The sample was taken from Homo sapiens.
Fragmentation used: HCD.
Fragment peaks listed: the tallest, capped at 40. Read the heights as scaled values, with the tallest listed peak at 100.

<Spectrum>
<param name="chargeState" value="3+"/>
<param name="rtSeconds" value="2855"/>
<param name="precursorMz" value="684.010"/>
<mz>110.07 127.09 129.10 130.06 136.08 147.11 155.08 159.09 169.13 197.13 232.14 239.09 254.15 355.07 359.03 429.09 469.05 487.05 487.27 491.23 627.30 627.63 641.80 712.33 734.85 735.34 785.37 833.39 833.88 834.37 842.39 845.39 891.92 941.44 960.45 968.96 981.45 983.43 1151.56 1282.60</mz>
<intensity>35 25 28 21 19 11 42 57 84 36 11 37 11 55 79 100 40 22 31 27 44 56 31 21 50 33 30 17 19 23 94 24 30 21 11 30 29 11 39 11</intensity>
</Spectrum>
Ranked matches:
- IGPVNTWMGLHDQNGPWK: high, 90%
Modifications: none
Calculated monoisotopic mass: 2048.9891 Da
Share of listed intensity explained: 66%
Protein: Asialoglycoprotein receptor 1 (ASGR1, P07306)
Position in protein: 205-222
Neutral mass: 2049.008 Da
Residues whose order the peaks leave open: G9-L10, H11-N14, G15-W17
Fragment annotation: [(110.07, "imm H"), (127.09, "int. GP-CO"), (129.10, "y_1-H2O"), (147.11, "y_1"), (155.08, "int. GP"), (159.09, "imm W"), (169.13, "int. PV-CO"), (197.13, "int. PV"), (254.15, "int. GPV"), (487.27, "y_4"), (491.23, "y_8²⁺"), (627.30, "y_16³⁺"), (627.63, "y_16³⁺ 13C"), (641.80, "y_11²⁺"), (712.33, "y_6-NH3"), (734.85, "y_12²⁺"), (785.37, "y_13²⁺"), (833.39, "y_14-H2O²⁺"), (833.88, "y_14-NH3²⁺"), (834.37, "y_14-NH3²⁺ 13C"), (842.39, "y_14²⁺"), (891.92, "y_15²⁺"), (960.45, "y_17-NH3²⁺"), (968.96, "y_17²⁺"), (981.45, "y_8"), (1151.56, "y_10"), (1282.60, "y_11")]